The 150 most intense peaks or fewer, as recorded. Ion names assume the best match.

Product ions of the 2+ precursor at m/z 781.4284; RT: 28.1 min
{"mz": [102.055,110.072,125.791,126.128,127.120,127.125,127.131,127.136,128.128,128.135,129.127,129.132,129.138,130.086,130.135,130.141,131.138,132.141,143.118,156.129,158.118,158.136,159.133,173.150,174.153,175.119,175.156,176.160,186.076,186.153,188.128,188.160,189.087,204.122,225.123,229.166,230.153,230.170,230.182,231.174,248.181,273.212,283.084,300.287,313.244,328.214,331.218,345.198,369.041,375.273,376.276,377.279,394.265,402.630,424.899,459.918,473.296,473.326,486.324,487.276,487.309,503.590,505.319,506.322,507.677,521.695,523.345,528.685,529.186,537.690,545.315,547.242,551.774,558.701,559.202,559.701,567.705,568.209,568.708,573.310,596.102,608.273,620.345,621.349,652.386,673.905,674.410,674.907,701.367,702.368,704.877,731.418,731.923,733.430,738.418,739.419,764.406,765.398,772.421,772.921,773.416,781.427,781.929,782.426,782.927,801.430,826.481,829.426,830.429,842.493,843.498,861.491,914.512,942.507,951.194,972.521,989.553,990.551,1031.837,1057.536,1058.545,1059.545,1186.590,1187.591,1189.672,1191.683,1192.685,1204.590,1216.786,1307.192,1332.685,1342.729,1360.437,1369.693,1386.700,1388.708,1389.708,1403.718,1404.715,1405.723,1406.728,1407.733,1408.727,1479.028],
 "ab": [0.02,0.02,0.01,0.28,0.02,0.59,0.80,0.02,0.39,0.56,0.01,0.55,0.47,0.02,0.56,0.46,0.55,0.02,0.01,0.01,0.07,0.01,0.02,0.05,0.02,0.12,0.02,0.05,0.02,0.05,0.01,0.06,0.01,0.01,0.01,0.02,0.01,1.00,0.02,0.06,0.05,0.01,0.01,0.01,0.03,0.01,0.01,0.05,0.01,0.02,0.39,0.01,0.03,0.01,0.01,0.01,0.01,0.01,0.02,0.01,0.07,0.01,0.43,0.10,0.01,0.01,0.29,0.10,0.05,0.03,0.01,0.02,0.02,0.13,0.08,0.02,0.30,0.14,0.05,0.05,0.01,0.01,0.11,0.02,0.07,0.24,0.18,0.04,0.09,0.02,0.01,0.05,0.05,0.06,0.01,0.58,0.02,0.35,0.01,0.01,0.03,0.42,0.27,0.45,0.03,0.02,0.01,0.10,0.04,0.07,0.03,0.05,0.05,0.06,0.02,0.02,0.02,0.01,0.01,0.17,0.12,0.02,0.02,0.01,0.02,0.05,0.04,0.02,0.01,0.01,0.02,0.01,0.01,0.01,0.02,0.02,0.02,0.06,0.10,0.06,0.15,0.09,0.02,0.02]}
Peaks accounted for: 102.06: E immonium, 126.13: tag reporter, 127.12: tag reporter, 127.13: tag reporter, 127.13: tag reporter, 127.14: tag reporter, 128.13: tag reporter, 128.14: tag reporter, 129.13: tag reporter, 129.13: tag reporter, 129.14: tag reporter, 130.14: tag reporter, 130.14: tag reporter, 131.14: tag reporter, 132.14: tag reporter 13C, 230.17: tag ion, 231.17: tag ion 13C, 345.20: b1, 376.28: y1, 377.28: y1 13C, 487.31: y2-H2O, 505.32: y2, 506.32: y2 13C, 545.32: a2, 573.31: b2, 620.35: y3, 621.35: y3 13C, 701.37: b3, 702.37: b3 13C, 733.43: y4, 772.42: p-H2O^2, 772.92: p-NH3^2, 773.42: p-NH3^2 13C, 781.43: p^2, 781.93: p^2 13C, 782.43: p^2 13C2, 782.93: p^2 13C3, 801.43: a4, 829.43: b4, 830.43: b4 13C, 861.49: y5, 914.51: a5, 942.51: b5, 972.52: y6-NH3, 989.55: y6, 990.55: y6 13C, 1057.54: b6, 1058.55: b6 13C, 1059.55: b6 13C2, 1186.59: b7, 1187.59: b7 13C
Peptide: (tmt)-DK(succ)QQLDEK(tmt)
Est. probability: 90%
Modified residues: a TMT 6/10/11-plex tag on the N-terminus, succinylation on K2 and a TMT 6/10/11-plex tag on K8 | Formula: C61[13C]8H114N14[15N]2O24 | Calculated monoisotopic mass: 1560.8401 Da | Mass error: +1.4 ppm | Share of listed intensity explained: 67% | Cleavages seen: 7 of 7 | Observed mass: 1560.842 Da | Cleavage: one end was not made by the enzyme

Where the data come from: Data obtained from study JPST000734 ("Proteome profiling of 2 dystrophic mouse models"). Taxonomy: Mus musculus. Conditions of this sample: strain: C57BL/6 background; material: tibialis anterior muscle; health: mixed: healthy and Duchenne muscular dystrophy models; time: 80 weeks of age; multiplexed genotypes: wild type, mdx, mdx52 (3 mice each); fraction: IEF fraction 15. Digestion was done with trypsin. The measurements used Q Exactive as the mass spectrometer and HCD for fragmentation.